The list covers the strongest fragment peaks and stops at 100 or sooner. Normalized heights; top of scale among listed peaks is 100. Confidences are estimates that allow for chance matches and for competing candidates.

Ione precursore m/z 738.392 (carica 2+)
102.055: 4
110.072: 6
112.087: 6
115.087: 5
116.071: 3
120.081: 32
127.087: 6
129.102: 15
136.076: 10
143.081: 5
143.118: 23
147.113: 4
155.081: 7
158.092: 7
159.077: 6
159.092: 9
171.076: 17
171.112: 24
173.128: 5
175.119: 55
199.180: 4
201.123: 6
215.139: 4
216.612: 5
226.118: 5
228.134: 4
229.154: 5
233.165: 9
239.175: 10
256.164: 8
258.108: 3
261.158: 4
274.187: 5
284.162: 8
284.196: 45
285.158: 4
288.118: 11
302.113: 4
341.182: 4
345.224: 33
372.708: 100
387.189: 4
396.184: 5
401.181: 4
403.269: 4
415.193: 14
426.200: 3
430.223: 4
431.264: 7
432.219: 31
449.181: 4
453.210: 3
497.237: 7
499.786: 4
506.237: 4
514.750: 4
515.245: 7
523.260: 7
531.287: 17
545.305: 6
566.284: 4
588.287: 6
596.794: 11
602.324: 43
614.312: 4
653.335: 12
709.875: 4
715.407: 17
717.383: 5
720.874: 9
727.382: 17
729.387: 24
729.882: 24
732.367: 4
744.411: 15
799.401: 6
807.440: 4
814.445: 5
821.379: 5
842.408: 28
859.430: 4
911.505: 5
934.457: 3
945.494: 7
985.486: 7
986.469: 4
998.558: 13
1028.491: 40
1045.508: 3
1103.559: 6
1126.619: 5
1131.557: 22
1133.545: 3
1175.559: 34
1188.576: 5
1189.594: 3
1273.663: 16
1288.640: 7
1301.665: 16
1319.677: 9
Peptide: GLLFWDGRGEGLR - 0.99
Chemical formula: C67H102N20O18
Bonds covered: 10 of 12
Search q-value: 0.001
Precursor neutral mass: 1474.769 Da
Fragment assignments:
y7(2+) 372.71
y1 175.12
b3 284.20
y9-17 1028.49
y10-17 1175.56
y3 345.22
F immonium 120.08
y8-17 842.41
parent-17(2+) 729.88
parent-18(2+) 729.39
b2 171.11
a2 143.12
b10 1131.56
y7-17 727.38
y5 531.29
b12 1301.67
a12 1273.66
y7 744.41
y11(2+) 653.34
y10(2+) 596.79
internal-LF-28 233.17
W immonium 159.09
y1-17 158.09
b9-17 985.49
b4 431.26
y9(2+) 523.26
b8 945.49
y11-17 1288.64
a10 1103.56
y10-17(2+) 588.29
R-17 immonium 112.09
b11 1188.58
a4 403.27
internal-WD 302.11
internal-LF 261.16
b6 732.37
y8 859.43
y8(2+) 430.22
y9-17(2+) 514.75
E immonium 102.06
b10(2+) 566.28
y12(2+) 709.88
internal-FWD 449.18
y9 1045.51

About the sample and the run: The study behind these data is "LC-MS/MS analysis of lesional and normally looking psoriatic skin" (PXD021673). Taxonomy: Homo sapiens. Sample details: material: healthy skin; clinical group: healthy volunteer. The proteins were cleaved with trypsin. The peptide ions were fragmented by HCD; the mass spectrometer was Q Exactive.